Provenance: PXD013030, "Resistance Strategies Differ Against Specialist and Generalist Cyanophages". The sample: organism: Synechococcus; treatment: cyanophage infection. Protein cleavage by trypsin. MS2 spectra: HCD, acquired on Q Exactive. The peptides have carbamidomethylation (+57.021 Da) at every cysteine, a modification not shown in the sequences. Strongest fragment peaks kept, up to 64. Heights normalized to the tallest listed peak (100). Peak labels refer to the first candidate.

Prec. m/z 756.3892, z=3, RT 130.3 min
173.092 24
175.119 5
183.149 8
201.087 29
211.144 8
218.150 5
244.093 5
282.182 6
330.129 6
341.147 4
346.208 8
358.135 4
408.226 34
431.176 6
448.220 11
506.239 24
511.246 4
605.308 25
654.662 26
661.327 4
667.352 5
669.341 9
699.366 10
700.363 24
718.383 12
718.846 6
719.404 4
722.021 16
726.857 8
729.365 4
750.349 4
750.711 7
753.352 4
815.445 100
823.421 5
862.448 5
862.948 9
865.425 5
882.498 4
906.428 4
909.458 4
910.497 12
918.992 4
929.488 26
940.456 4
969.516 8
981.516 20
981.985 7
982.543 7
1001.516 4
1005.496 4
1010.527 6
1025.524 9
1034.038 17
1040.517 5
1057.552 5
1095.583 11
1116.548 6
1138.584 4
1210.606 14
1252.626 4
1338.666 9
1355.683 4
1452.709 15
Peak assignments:
- 173.092: a2
- 183.149: internal PL-CO
- 201.087: b2
- 211.144: internal PL
- 218.150: y2
- 244.093: internal DQ
- 282.182: internal PLA
- 330.129: b3
- 346.208: y4
- 358.135: internal NDQ
- 408.226: y8^2
- 431.176: b4
- 506.239: y5
- 605.308: y6
- 661.327: b12-NH3^2
- 700.363: b6
- 726.857: b13^2
- 750.711: parent-NH3^3
- 815.445: y8
- 823.421: b15-NH3^2
- 862.448: y16^2
- 862.948: y16^2 M+1
- 910.497: b8
- 918.992: y17^2
- 929.488: y9
- 969.516: y18^2
- 1034.038: y19^2
- 1040.517: y10-NH3
- 1057.552: y10
- 1095.583: b10
- 1210.606: b11
- 1338.666: b12
- 1452.709: b13
Plausible peptides:
1. AEETIRPLANDQNPLVCGAAK (prob. 99%)
Elemental formula: C95H159N29O33S
Calculated monoisotopic mass: 2266.1376 Da
Error: +3.6 ppm
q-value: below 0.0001
Observed mass: 2266.146 Da